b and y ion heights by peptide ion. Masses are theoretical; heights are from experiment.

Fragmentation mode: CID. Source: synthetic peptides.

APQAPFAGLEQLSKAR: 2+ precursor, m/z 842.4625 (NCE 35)
246.1561   0.01 = y_2
297.1557   0.06 = b_3
368.1928   0.13 = b_4
374.2510   0.03 = y_3
461.2831   0.05 = y_4
465.2456   0.01 = b_5
501.2906   0.03 = y_9²⁺
536.8091   0.03 = y_10²⁺
574.3671   0.04 = y_5
610.3433   0.04 = y_11²⁺
612.3140   0.04 = b_6
658.8697   0.32 = y_12²⁺
683.3511   0.10 = b_7
694.3882   0.30 = y_13²⁺
702.4257   0.10 = y_6
719.8881   0.01 = b_14²⁺
740.3726   0.08 = b_8
755.4066   0.05 = b_15²⁺
758.4175   0.15 = y_14²⁺
806.9439   0.27 = y_15²⁺
831.4683   0.10 = y_7
853.4567   0.03 = b_9
944.5524   0.07 = y_8
982.4993   0.04 = b_10
1001.5738   0.34 = y_9
1072.6110   0.14 = y_10
1110.5579   0.03 = b_11
1219.6793   0.06 = y_11
1223.6418   0.05 = b_12
1310.6740   0.05 = b_13
1316.7321   1.00 = y_12
1387.7692   0.20 = y_13
1438.7689   0.02 = b_14
1509.8060   0.05 = b_15
1515.8278   0.06 = y_14

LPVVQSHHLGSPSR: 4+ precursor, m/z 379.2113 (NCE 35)
131.5791   0.01 = y_2²⁺
175.1190   0.01 = y_1
180.1055   0.03 = y_3²⁺
211.1441   0.02 = b_2
223.6215   0.01 = y_4²⁺
251.8049   0.01 = y_7³⁺
252.1323   0.01 = y_5²⁺
262.1510   0.01 = y_2
297.4912   0.01 = y_8³⁺
308.6743   0.02 = y_6²⁺
310.2125   0.01 = b_3
326.5019   0.01 = y_9³⁺
337.8627   0.01 = b_9³⁺
356.8698   0.05 = b_10³⁺
359.2037   0.07 = y_3
381.2189   0.01 = b_7²⁺
385.8805   0.02 = b_11³⁺
402.2109   0.01 = y_11³⁺
409.2809   0.01 = b_4
418.2314   0.01 = b_12³⁺
435.2337   0.25 = y_12³⁺
446.2358   0.03 = y_4
447.2421   0.01 = b_13³⁺
449.7483   0.04 = b_8²⁺
467.5846   1.00 = y_13³⁺
489.2492   0.03 = y_9²⁺
503.2572   0.02 = y_5
506.2903   0.01 = b_9²⁺
534.8011   0.03 = b_10²⁺
537.3395   0.01 = b_5
553.2785   0.02 = y_10²⁺
578.3171   0.03 = b_11²⁺
602.8127   0.04 = y_11²⁺
616.3413   0.01 = y_6
652.3469   0.01 = y_12²⁺
753.4002   0.01 = y_7
761.4304   0.01 = b_7

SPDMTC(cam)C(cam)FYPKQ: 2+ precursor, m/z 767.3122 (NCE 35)
275.1714   0.08 = y_2
300.1190   0.10 = b_3
372.2242   0.71 = y_3
431.1595   0.05 = b_4
501.7122   0.01 = y_7²⁺
532.2072   0.06 = b_5
535.2875   0.29 = y_4
552.2361   0.02 = y_8²⁺
617.7563   0.02 = y_9²⁺
675.2698   0.06 = y_10²⁺
682.3559   0.10 = y_5
692.2379   0.06 = b_6
694.2776   0.04 = b_11²⁺
723.7961   0.20 = y_11²⁺
842.3865   0.13 = y_6
852.2685   0.03 = b_7
999.3369   0.23 = b_8
1002.4172   0.29 = y_7
1103.4648   0.30 = y_8
1162.4003   1.00 = b_9
1234.5054   0.10 = y_9
1259.4530   0.06 = b_10
1349.5323   0.07 = y_10
1387.5480   0.08 = b_11
1446.5851   0.01 = y_11

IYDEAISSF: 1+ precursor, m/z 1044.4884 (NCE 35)
340.1503   0.01 = y_3
392.1816   0.09 = b_3
453.2344   0.03 = y_4
521.2242   0.04 = b_4
524.2715   0.06 = y_5
592.2613   0.59 = b_5
653.3141   0.03 = y_6
705.3454   1.00 = b_6
768.3410   0.04 = y_7
792.3774   0.31 = b_7
879.4094   0.56 = b_8
931.4044   0.01 = y_8

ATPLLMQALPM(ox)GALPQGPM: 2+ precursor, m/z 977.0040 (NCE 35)
304.1326   0.01 = y_3
383.2289   0.01 = b_4
432.1911   0.01 = y_4
496.3130   0.01 = b_5
529.2439   0.24 = y_5
627.3535   0.03 = b_6
642.3279   0.07 = y_6
713.3651   0.01 = y_7
755.4120   0.02 = b_7
770.3865   0.01 = y_8
826.4492   0.10 = b_8
917.4219   0.01 = y_9
939.5332   0.56 = b_9
1014.4747   1.00 = y_10
1036.5859   0.01 = b_10
1127.5587   0.15 = y_11
1183.6213   0.02 = b_11
1198.5958   0.04 = y_12
1240.6428   0.01 = b_12
1311.6799   0.08 = b_13
1326.6544   0.05 = y_13
1424.7640   0.30 = b_14
1457.6949   0.03 = y_14
1521.8168   0.01 = b_15
1570.7791   0.02 = y_15
1649.8754   0.02 = b_16
1683.8630   0.01 = y_16
1706.8969   0.02 = b_17
1780.9158   0.01 = y_17

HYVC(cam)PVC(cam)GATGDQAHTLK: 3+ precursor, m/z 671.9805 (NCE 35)
249.6554   0.01 = y_4²⁺
260.1969   0.05 = y_2
280.6179   0.04 = b_4²⁺
285.1739   0.01 = y_5²⁺
301.1295   0.25 = b_2
329.1443   0.13 = b_5²⁺
349.2032   0.05 = y_6²⁺
361.2445   0.15 = y_3
378.6785   0.23 = b_6²⁺
400.1979   0.08 = b_3
406.7167   0.01 = y_7²⁺
435.2274   0.11 = y_8²⁺
458.6938   0.09 = b_7²⁺
485.7513   0.32 = y_9²⁺
487.2046   0.21 = b_8²⁺
498.3035   0.16 = y_4
521.2698   0.12 = y_10²⁺
522.7231   0.25 = b_9²⁺
549.7805   0.26 = y_11²⁺
560.2286   0.61 = b_4
569.3406   0.11 = y_5
573.2469   0.24 = b_10²⁺
629.7959   0.43 = y_12²⁺
659.2712   0.05 = b_12²⁺
679.3301   0.02 = y_13²⁺
697.3992   0.10 = y_6
723.3005   0.05 = b_13²⁺
727.8564   0.41 = y_14²⁺
756.3497   0.58 = b_6
758.8190   0.15 = b_14²⁺
807.8718   0.34 = y_15²⁺
812.4261   0.16 = y_7
857.4060   1.00 = y_16²⁺
869.4476   0.66 = y_8
877.8723   0.12 = b_16²⁺
916.3804   0.21 = b_7
934.4144   0.25 = b_17²⁺
938.9377   0.56 = y_17²⁺
970.4952   0.49 = y_9
973.4019   0.11 = b_8
1041.5323   0.11 = y_10
1044.4390   0.19 = b_9
1098.5538   0.34 = y_11
1145.4867   0.05 = b_10
1258.5845   0.18 = y_12
1317.5350   0.06 = b_12
1357.6528   0.01 = y_13
1445.5936   0.01 = b_13
1454.7057   0.03 = y_14
1516.6307   0.01 = b_14

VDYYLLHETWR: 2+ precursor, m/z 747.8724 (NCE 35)
361.1983   0.04 = y_2
364.6774   0.04 = y_5²⁺
378.1660   0.09 = b_3
421.2194   0.01 = y_6²⁺
462.2459   0.14 = y_3
477.7614   0.04 = y_7²⁺
517.2531   0.01 = b_8²⁺
541.2293   0.05 = b_4
559.2931   0.10 = y_8²⁺
567.7769   0.01 = b_9²⁺
591.2885   0.34 = y_4
640.8248   1.00 = y_9²⁺
654.3134   0.11 = b_5
660.8166   0.01 = b_10²⁺
698.3383   0.11 = y_10²⁺
728.3475   0.77 = y_5
767.3974   0.05 = b_6
841.4315   0.58 = y_6
904.4564   0.15 = b_7
954.5156   0.35 = y_7
1033.4989   0.10 = b_8
1117.5789   0.12 = y_8
1134.5466   0.04 = b_9
1280.6422   0.04 = y_9
1320.6259   0.02 = b_10
1395.6692   0.01 = y_10

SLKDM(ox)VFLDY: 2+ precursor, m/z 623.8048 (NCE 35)
182.0812   0.06 = y_1
201.1234   0.05 = b_2
297.1081   0.46 = y_2
329.2183   0.03 = b_3
410.1922   0.16 = y_3
419.2124   0.07 = b_7²⁺
444.2453   0.04 = b_4
475.7544   0.10 = b_8²⁺
533.2679   1.00 = b_9²⁺
557.2606   0.32 = y_4
580.2888   0.01 = y_9²⁺
591.2807   0.14 = b_5
656.3290   0.06 = y_5
690.3491   0.49 = b_6
803.3644   0.02 = y_6
837.4175   0.44 = b_7
918.3914   0.08 = y_7
950.5016   0.78 = b_8
1046.4863   0.18 = y_8
1065.5286   0.34 = b_9
1159.5704   0.01 = y_9

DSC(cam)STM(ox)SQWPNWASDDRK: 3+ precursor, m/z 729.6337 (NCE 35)
209.6241   0.01 = y_3²⁺
267.1375   0.01 = y_4²⁺
303.2139   0.03 = y_2
310.6536   0.01 = y_5²⁺
346.1721   0.04 = y_6²⁺
363.0969   0.05 = b_3
418.2408   0.04 = y_3
439.2118   0.02 = y_7²⁺
450.1289   0.01 = b_4
496.2332   0.04 = y_8²⁺
533.2678   0.04 = y_4
544.7596   0.57 = y_9²⁺
551.1766   0.03 = b_5
620.2998   0.08 = y_5
637.7993   0.44 = y_10²⁺
691.3369   0.12 = y_6
701.8286   0.13 = y_11²⁺
745.3445   0.29 = y_12²⁺
785.2440   0.04 = b_7
818.8622   0.30 = y_13²⁺
869.3861   0.41 = y_14²⁺
877.4163   0.06 = y_7
913.3026   1.00 = b_8
991.4592   0.03 = y_8
1020.8942   0.04 = b_17²⁺
1036.4335   0.01 = y_17²⁺
1088.5120   0.02 = y_9
1099.3820   0.09 = b_9
1196.4347   0.01 = b_10
1274.5913   0.01 = y_10
1310.4777   0.01 = b_11
1402.6498   0.01 = y_11
1496.5569   0.01 = b_12
1567.5940   0.01 = b_13

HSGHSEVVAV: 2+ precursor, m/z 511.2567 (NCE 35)
189.1234   0.05 = y_2
225.0982   0.01 = b_2
253.6089   0.01 = b_5²⁺
282.1197   0.01 = b_3
288.1918   0.02 = y_3
318.1302   0.02 = b_6²⁺
367.6645   0.23 = b_7²⁺
370.7005   0.01 = y_7²⁺
387.2602   0.01 = y_4
399.2112   0.01 = y_8²⁺
417.1987   0.60 = b_8²⁺
419.1786   0.01 = b_4
452.7172   1.00 = b_9²⁺
506.2106   0.01 = b_5
516.3028   0.01 = y_5
603.3348   0.01 = y_6
635.2532   0.02 = b_6
734.3217   0.10 = b_7
740.3937   0.01 = y_7
797.4152   0.01 = y_8
833.3900   0.14 = b_8
884.4472   0.01 = y_9
904.4272   0.02 = b_9

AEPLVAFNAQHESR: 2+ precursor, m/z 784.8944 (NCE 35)
262.1510   0.03 = y_2
298.1397   0.01 = b_3
391.1936   0.03 = y_3
411.2238   0.03 = b_4
421.1992   0.02 = y_7²⁺
510.2922   0.05 = b_5
528.2525   0.07 = y_4
530.2520   0.01 = y_9²⁺
579.7861   0.06 = y_10²⁺
581.3293   0.04 = b_6
636.3282   0.01 = y_11²⁺
656.3110   0.03 = y_5
684.8546   1.00 = y_12²⁺
727.3482   0.06 = y_6
728.3978   0.04 = b_7
749.3759   0.01 = y_13²⁺
841.3911   0.13 = y_7
842.4407   0.03 = b_8
913.4778   0.02 = b_9
988.4595   0.17 = y_8
1041.5364   0.02 = b_10
1059.4966   0.37 = y_9
1158.5651   0.08 = y_10
1178.5953   0.03 = b_11
1271.6492   0.01 = y_11
1307.6378   0.04 = b_12
1368.7019   0.02 = y_12
1394.6699   0.01 = b_13

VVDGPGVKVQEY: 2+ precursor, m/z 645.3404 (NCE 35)
182.0812   0.03 = y_1
199.1441   0.12 = b_2
311.1237   0.19 = y_2
314.1711   0.15 = b_3
371.1925   0.13 = b_4
376.7187   0.01 = b_8²⁺
383.2107   0.03 = y_6²⁺
426.2529   0.11 = b_9²⁺
439.1823   0.12 = y_3
460.2478   0.08 = y_8²⁺
468.2453   0.06 = b_5
488.7585   0.05 = y_9²⁺
490.2822   0.07 = b_10²⁺
525.2667   0.21 = b_6
538.2507   0.14 = y_4
546.2720   0.35 = y_10²⁺
554.8035   1.00 = b_11²⁺
595.8062   0.16 = y_11²⁺
624.3351   0.72 = b_7
666.3457   0.79 = y_5
752.4301   0.10 = b_8
765.4141   0.09 = y_6
822.4356   0.07 = y_7
851.4985   0.40 = b_9
919.4883   0.54 = y_8
976.5098   0.33 = y_9
979.5571   0.98 = b_10
1091.5367   0.76 = y_10
1108.5997   0.25 = b_11
1190.6052   0.01 = y_11

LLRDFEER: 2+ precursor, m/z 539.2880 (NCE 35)
175.1190   0.16 = y_1
227.1754   0.03 = b_2
304.1616   0.79 = y_2
323.1896   0.01 = b_5²⁺
348.1534   0.01 = y_5²⁺
383.2765   0.07 = b_3
387.7109   0.01 = b_6²⁺
426.2039   0.07 = y_6²⁺
433.2041   0.02 = y_3
452.2322   0.01 = b_7²⁺
482.7460   0.04 = y_7²⁺
498.3035   0.28 = b_4
580.2725   0.26 = y_4
645.3719   0.07 = b_5
695.2995   0.13 = y_5
774.4145   1.00 = b_6
851.4006   0.01 = y_6
903.4570   0.27 = b_7
964.4847   0.01 = y_7

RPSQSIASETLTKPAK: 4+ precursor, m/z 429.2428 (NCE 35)
147.1128   0.01 = y_1
148.4374   0.01 = y_4³⁺
158.1050   0.01 = y_3²⁺
171.1002   0.01 = b_3²⁺
182.1200   0.01 = y_5³⁺
218.1499   0.01 = y_2
222.1525   0.01 = y_4²⁺
235.1295   0.01 = b_4²⁺
254.1611   0.13 = b_2
272.6763   0.01 = y_5²⁺
278.6455   0.03 = b_5²⁺
296.5114   0.01 = y_8³⁺
315.2027   0.01 = y_3
325.5221   0.01 = y_9³⁺
329.2183   0.01 = y_6²⁺
335.1876   0.27 = b_6²⁺
341.1932   0.01 = b_3
349.2011   0.09 = y_10³⁺
370.7061   0.11 = b_7²⁺
379.7422   0.03 = y_7²⁺
386.8958   0.06 = y_11³⁺
414.2221   0.02 = b_8²⁺
415.9065   0.09 = y_12³⁺
443.2976   0.01 = y_4
444.2635   0.01 = y_8²⁺
458.5927   0.01 = y_13³⁺
467.2562   0.01 = b_13³⁺
469.2518   0.03 = b_4
478.7434   0.01 = b_9²⁺
487.7795   0.55 = y_9²⁺
499.6071   0.01 = b_14³⁺
523.2861   1.00 = b_15³⁺
523.2980   1.00 = y_10²⁺
529.2673   0.01 = b_10²⁺
544.3453   0.01 = y_5
556.2838   0.08 = b_5
579.8401   0.06 = y_11²⁺
585.8093   0.01 = b_11²⁺
623.3561   0.15 = y_12²⁺
636.3331   0.01 = b_12²⁺
657.4294   0.01 = y_6
669.3679   0.03 = b_6
687.3854   0.01 = y_13²⁺
700.3806   0.01 = b_13²⁺
740.4050   0.01 = b_7
748.9070   0.01 = b_14²⁺
758.4771   0.01 = y_7
779.4278   0.01 = y_15²⁺
784.4255   0.01 = b_15²⁺
974.5517   0.01 = y_9